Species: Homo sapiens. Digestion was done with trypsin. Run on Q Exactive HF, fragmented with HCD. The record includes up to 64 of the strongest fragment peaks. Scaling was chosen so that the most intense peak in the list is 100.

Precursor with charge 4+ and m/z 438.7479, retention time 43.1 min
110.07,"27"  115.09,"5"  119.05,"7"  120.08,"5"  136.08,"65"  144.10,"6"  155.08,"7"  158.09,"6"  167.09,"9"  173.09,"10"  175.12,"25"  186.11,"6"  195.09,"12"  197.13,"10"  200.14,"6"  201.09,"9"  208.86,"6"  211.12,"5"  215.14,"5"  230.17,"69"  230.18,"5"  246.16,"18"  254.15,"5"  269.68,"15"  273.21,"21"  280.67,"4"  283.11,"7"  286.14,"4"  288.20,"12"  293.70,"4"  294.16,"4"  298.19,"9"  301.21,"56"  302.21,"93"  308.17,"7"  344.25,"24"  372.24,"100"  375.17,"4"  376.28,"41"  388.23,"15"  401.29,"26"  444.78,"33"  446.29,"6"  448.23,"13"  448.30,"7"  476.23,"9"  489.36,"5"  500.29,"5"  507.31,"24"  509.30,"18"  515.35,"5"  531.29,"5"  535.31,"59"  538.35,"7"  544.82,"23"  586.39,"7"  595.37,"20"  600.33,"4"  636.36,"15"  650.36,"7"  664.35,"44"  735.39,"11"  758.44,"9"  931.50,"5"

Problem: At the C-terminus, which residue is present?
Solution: Lysine (K)

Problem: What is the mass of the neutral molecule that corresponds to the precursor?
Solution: From (m/z − 1.00728) × 4 we get 1750.962 Da.

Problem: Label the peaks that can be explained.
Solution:
136.08 → imm. Y
173.09 → internal EA-CO
201.09 → internal EA
230.17 → cleaved tag
273.21 → a1
286.14 → internal LGD
293.70 → y3-NH3++
301.21 → b1
302.21 → y3++
344.25 → a2
372.24 → b2
376.28 → y1
388.23 → y5++
444.78 → y6++
500.29 → y7-H2O++
507.31 → a3
509.30 → y7++
515.35 → y2-NH3
535.31 → b3
544.82 → y8++
586.39 → y3-NH3
600.33 → y9-H2O++
636.36 → a4
664.35 → b4
735.39 → b5
758.44 → y5-NH3

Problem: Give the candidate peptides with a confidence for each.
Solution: {"(tmt)-AAYEAELGDARK(tmt)": 0.99}

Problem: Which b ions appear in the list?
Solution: b1, b2, b3, b4 and b5.

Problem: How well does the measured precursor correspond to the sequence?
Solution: Calc. m/z 438.7478, error +0.3 ppm.